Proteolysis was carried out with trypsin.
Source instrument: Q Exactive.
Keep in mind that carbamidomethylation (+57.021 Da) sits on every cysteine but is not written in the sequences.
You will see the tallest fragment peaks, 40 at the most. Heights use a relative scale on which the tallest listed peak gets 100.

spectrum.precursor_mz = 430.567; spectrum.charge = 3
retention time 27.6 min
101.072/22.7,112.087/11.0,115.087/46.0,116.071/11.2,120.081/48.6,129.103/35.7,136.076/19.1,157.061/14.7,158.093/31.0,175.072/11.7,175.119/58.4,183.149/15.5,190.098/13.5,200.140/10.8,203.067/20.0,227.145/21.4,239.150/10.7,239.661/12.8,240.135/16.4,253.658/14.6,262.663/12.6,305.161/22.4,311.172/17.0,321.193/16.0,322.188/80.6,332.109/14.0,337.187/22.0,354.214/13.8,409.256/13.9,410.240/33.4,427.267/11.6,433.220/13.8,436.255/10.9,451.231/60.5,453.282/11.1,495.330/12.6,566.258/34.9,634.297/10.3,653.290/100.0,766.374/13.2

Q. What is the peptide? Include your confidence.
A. QKVAPLSDEFR
Conf.: 0.99

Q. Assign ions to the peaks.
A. 653.290 is y5, 322.188 is y2, 451.231 is y3, 175.119 is y1, 120.081 is immonium F, 566.258 is y4, 410.240 is b4-NH3, 158.093 is y1-NH3, 101.072 is a1, 305.161 is y2-NH3, 203.067 is int SD, 240.135 is b2-NH3, 253.658 is b5-H2O²⁺, 332.109 is int SDE, 409.256 is b4-H2O, 433.220 is y3-H2O, 766.374 is y6, 262.663 is b5²⁺, 175.072 is int SD-CO, 427.267 is b4, 112.087 is immonium R-NH3, 239.150 is b2-H2O

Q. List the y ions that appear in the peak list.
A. y1, y2, y3, y4, y5 and y6.